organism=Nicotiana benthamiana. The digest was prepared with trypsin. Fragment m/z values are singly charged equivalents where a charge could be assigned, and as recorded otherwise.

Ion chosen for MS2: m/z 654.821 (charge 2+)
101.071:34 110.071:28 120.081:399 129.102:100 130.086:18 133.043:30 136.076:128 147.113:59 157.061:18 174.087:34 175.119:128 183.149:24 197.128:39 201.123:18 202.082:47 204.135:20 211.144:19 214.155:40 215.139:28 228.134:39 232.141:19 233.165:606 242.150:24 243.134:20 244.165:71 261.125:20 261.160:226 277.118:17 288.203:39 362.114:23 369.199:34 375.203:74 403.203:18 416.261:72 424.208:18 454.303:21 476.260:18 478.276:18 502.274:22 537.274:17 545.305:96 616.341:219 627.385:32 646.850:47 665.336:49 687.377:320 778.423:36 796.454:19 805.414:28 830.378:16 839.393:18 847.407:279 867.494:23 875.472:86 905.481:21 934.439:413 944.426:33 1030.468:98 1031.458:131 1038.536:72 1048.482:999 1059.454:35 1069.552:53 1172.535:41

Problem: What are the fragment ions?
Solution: imm. Q at 101.071; imm. F at 120.081; imm. C(cam) at 133.043; internal-NS-CO at 174.087; y1 at 175.119; internal-NS at 202.082; internal-QI-CO at 214.155; internal-IN at 228.134; a2 at 233.165; internal-QI at 242.150; b2 at 261.160; y2 at 288.203; internal-NSC[+57.0215] at 362.114; b3 at 375.203; y3 at 416.261; y7++ at 424.208; y4 at 545.305; y5 at 616.341; y6 at 687.377; y7-NH3 at 830.378; y7 at 847.407; y8 at 934.439; y9-H2O at 1030.468; y9-NH3 at 1031.458; y9 at 1048.482

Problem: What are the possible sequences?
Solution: FINSC[+57.0215]AAEQIR (prob. 99%)

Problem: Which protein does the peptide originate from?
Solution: COP9 signalosome complex subunit 3 (LOC104249565, A0A1U7YJP5, Nicotiana sylvestris), residues 89 to 99 (not unique: other genes encoding it, 3).